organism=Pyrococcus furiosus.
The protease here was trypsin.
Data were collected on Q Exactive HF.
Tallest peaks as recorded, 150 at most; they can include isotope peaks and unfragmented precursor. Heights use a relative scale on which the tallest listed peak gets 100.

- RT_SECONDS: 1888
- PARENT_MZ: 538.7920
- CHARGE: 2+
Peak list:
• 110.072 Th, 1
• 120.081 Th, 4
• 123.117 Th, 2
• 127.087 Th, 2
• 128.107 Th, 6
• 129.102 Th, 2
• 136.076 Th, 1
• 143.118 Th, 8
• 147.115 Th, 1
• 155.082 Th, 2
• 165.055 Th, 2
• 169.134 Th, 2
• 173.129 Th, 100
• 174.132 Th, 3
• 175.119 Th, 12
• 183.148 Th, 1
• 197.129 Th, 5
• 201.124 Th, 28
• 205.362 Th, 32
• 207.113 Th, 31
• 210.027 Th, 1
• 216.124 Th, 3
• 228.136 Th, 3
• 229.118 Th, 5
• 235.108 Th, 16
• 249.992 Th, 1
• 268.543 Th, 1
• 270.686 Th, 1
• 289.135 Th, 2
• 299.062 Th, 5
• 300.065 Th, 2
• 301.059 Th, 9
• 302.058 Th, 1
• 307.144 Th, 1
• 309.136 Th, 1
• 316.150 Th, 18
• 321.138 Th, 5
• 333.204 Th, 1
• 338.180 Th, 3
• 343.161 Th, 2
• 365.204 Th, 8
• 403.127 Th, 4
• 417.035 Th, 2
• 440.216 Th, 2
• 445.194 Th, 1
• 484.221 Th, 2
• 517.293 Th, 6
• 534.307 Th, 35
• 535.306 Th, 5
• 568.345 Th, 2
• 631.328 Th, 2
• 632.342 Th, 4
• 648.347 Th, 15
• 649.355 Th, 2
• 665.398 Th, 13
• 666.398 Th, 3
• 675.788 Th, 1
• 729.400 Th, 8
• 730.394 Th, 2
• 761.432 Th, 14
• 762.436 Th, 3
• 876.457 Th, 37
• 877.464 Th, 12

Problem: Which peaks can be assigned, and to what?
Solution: y1 (175.119); y2 (338.180); y4 (534.307); y5 (648.347); y6 (761.432); y7 (876.457); b2 (201.124); b3 (316.150); a2 (173.129); internal PV-28 (169.134); internal PV (197.129); internal LN (228.136); internal ID (229.118); internal DLN (343.161); internal DLNP (440.216); imm(Y) (136.076); a2+i (174.132); y4+i (535.306); y5+i (649.355); y6+i (762.436); y7+i (877.464)

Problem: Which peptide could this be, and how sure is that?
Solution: SIDLNPVYR - 99%

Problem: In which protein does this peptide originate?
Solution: CGP-CTERM sorting domain-containing protein (PFDSM3638_04435, A0A5C0XN46), residues 135 to 143.

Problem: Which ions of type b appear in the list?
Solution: b2 and b3.

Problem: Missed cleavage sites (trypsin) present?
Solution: Zero.

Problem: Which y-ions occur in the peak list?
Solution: y1, y2, y4, y5, y6 and y7.